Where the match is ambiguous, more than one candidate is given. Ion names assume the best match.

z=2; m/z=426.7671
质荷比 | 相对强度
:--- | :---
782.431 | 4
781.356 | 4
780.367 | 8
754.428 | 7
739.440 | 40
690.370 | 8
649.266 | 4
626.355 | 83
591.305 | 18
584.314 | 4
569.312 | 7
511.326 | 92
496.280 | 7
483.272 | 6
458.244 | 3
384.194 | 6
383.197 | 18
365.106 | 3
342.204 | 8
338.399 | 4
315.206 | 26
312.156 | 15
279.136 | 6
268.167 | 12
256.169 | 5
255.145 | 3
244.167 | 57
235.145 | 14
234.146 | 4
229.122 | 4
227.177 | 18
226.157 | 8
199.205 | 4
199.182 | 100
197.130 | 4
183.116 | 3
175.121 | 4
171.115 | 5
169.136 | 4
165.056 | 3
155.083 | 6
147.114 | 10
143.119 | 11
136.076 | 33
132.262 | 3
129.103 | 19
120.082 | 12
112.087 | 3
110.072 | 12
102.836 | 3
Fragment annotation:
129.10  y1-H2O+
143.12  int. VA-CO
147.11  y1+
169.14  int. PV-CO
171.12  int. VA
197.13  int. PV
199.18  a2+
226.16  y2-H2O+
227.18  b2+
229.12  int. ID
244.17  y2+
256.17  y5++
268.17  int. PVA
312.16  int. DPV
315.21  y3+
342.20  b3+
383.20  int. DPVA
511.33  y5+
626.36  y6+
739.44  y7+
Suggested sequence: IIDPVAPK
Assignment confidence: firm, 99%
Competing matches: none
PTMs: none
Molecular formula: C40H69N9O11
Precursor mass error: +9.4 ppm
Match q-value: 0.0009
Protein: Selenocysteine-specific elongation factor (SAMN02745219_02517, A0A1M6J5V9)
Order not shown by the fragments: P4-V5

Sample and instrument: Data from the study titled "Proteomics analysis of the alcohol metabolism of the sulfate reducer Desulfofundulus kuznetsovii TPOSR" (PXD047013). Source species: Desulfofundulus sp. TPOSR. Experimental condition: strain: TPOSR (DSM 110707); genome: GCF_011393055.1; material: cells; treatment: methanol (20 mM) as electron donor; time: mid-exponential phase. Proteins were digested with trypsin. Run on Orbitrap Exploris 480, fragmented with HCD.